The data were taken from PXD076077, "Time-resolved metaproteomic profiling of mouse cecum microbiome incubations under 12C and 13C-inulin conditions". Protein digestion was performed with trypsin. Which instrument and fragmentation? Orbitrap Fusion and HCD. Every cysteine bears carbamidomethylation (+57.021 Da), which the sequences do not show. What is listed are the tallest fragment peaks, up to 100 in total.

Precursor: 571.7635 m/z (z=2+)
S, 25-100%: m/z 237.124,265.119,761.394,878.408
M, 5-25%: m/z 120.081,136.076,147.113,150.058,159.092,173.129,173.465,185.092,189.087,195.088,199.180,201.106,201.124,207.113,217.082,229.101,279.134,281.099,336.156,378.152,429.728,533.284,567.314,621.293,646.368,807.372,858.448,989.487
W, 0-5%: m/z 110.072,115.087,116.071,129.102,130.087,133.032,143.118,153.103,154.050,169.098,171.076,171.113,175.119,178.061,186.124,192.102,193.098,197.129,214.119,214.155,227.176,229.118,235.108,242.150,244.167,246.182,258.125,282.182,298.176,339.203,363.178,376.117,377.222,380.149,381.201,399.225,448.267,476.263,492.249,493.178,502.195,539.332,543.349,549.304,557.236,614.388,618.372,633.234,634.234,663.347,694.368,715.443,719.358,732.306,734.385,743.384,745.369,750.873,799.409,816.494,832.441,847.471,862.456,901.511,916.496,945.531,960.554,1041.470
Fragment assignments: y1 +K at 147.11 | y2 +V at 246.18 | y3 +M at 377.22 | y4 +D at 492.25 | y5 +E at 621.29 | y6 +W at 807.37 | y7 +A at 878.41 | y8 +Y at 1041.47 | b2 +TY at 265.12 | b3 +A at 336.16 | y1-H2O at 129.10 | y1-NH3 at 130.09 | a2 at 237.12 | int(EDM) at 376.12 | int(AWED) at 502.20 | immonium Y at 136.08 | immonium W at 159.09
Leading candidate: TYAWEDMVK
Conf.: 0.99
PTMs: none | Calculated monoisotopic mass: 1141.5114 Da | Share of listed intensity explained: 40% | Bonds covered: 8 of 8 | Measured neutral mass: 1141.512 Da | Order not fixed by the main ion series: none